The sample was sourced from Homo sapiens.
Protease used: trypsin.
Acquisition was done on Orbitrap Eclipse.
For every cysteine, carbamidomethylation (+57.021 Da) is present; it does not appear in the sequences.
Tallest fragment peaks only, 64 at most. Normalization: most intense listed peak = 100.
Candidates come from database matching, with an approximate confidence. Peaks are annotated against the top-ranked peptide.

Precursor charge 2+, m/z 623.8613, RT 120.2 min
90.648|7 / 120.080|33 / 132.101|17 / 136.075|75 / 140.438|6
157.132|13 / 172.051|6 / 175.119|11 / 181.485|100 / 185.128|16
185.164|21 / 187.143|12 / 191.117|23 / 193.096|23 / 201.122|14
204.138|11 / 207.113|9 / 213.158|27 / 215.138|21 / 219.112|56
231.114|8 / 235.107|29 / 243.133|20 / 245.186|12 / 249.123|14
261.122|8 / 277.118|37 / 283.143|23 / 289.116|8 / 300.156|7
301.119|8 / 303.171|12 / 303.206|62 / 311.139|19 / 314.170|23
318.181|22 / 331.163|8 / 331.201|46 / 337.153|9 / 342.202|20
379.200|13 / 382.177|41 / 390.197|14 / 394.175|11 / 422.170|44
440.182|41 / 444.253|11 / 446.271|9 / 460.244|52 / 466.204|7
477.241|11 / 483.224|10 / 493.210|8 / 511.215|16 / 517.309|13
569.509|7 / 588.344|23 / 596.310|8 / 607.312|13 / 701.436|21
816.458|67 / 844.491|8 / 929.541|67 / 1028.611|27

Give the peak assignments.
y1 175.119
y4 446.271
y5 517.309
y6 588.344
y7 701.436
y8 816.458
y9 929.541
y10 1028.611
b2 219.112
b3 318.181
a2 191.117
int(DLA) 300.156
int(IDL) 342.202
Imm-F 120.080

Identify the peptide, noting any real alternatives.
AFVIDLAALASR (0.99)

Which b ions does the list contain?
b2 and b3.

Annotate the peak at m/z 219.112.
That's b2 at m/z 219.112, in other words the first 2 residues (AF), charge 1+.